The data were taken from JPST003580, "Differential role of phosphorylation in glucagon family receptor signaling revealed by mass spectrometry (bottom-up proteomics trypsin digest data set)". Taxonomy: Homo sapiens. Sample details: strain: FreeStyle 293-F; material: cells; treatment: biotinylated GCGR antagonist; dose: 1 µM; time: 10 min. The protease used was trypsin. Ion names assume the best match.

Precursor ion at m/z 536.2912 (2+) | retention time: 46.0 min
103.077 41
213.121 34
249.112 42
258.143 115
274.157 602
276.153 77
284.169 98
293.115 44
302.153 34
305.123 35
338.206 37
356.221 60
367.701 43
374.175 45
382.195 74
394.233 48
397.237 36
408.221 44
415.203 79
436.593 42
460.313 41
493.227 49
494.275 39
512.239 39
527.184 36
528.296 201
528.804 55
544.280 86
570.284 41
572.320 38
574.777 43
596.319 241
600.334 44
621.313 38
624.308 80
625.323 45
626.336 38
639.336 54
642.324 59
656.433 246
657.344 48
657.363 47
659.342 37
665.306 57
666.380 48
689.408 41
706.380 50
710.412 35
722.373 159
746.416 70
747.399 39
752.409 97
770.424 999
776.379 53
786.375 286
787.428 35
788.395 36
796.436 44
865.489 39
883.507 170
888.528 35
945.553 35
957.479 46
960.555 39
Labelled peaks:
- a2, 274.157
- y2, 284.169
- b2, 302.153
- int. EIM, 374.175
- y4, 528.296
- b4, 544.280
- y5, 657.344
- b5, 657.363
- y6-H2O, 752.409
- y6, 770.424
- y7-H2O, 865.489
- y7, 883.507
Plausible peptides:
1) (+57.02)-MILEIMHK 0.85
2) M(+57.02)ILEIMHK 0.05
Too few site-determining ions to place the modification firmly.
Molecular formula: C47H82N12O12S2
Mass error: +5.8 ppm
Share of listed intensity explained: 43%
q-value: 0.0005
Organism: Homo sapiens
Observed mass: 1070.568 Da
Order not shown by the fragments: H7-K8